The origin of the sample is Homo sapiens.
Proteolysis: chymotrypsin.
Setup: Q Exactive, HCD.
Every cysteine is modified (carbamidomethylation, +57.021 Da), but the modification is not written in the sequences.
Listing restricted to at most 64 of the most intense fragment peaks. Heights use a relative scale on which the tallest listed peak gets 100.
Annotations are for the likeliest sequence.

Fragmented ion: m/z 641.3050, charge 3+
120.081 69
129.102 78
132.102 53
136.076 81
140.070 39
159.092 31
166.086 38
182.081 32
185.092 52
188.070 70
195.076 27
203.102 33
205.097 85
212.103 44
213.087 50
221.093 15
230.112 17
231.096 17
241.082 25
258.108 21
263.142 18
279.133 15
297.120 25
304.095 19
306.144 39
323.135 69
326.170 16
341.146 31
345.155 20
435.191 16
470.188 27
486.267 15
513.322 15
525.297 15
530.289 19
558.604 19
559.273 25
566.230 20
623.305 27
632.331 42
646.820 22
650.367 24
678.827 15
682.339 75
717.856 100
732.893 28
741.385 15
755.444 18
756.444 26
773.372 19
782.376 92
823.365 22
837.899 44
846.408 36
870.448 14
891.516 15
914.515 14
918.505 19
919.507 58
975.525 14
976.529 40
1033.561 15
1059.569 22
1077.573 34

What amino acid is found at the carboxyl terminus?
L/I (leucine or isoleucine).

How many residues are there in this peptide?
17 amino acid residues.

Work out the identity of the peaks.
| m/z | ion |
|---|---|
| 132.102 | y1 +L |
| 263.142 | y2 +M |
| 435.191 | y4 +N[Deamidated]G |
| 566.230 | y5 +M |
| 823.365 | y7 +EK |
| 646.820 | y11²⁺ |
| 682.339 | y12²⁺ +A |
| 717.856 | y13²⁺ +A |
| 782.376 | y14²⁺ +E |
| 846.408 | y15²⁺ +Q |
| 231.096 | b2 +ET |
| 773.372 | y14-H2O²⁺ |
| 837.899 | y15-NH3²⁺ |
| 213.087 | b2-H2O |
| 341.146 | b3-H2O |
| 470.188 | b4-H2O |
| 203.102 | a2 |
| 304.095 | int MN[Deamidated]G |

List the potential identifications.
ETQEAAERAIEKMN[Deamidated]GML
Confidence: 0.95

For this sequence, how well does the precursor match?
By calculation the m/z is 641.3046, which means an error of +0.5 ppm.

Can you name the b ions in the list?
b2.

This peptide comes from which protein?
Polyadenylate-binding protein 1 (PABPC1, P11940), residues 146 to 162.

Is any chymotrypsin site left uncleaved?
Zero.